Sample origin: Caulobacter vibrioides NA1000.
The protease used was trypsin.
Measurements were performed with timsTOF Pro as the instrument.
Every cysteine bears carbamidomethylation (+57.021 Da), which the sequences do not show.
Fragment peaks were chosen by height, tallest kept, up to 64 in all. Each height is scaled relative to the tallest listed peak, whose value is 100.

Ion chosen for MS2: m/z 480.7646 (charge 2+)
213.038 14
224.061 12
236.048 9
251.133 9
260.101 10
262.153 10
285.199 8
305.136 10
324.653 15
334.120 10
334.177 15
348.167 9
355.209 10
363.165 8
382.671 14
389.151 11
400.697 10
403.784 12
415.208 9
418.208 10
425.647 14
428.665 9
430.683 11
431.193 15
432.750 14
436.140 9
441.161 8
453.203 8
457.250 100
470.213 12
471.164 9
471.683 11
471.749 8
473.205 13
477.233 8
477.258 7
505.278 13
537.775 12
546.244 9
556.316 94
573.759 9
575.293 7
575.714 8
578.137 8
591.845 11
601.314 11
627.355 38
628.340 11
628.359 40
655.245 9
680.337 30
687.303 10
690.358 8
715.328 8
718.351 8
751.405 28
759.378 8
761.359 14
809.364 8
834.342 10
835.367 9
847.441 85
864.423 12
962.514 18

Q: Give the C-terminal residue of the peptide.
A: Arginine, i.e. R.

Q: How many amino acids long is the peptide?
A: 9 residues in total.

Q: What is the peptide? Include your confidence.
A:
#1 LGYAVGQPR [99%]

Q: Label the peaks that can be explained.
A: 334.177: b3, 457.250: y4, 556.316: y5, 627.355: y6, 847.441: y8

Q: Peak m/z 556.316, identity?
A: The ion observed at m/z 556.316 is y5. It represents the last 5 residues (VGQPR), charge 1+.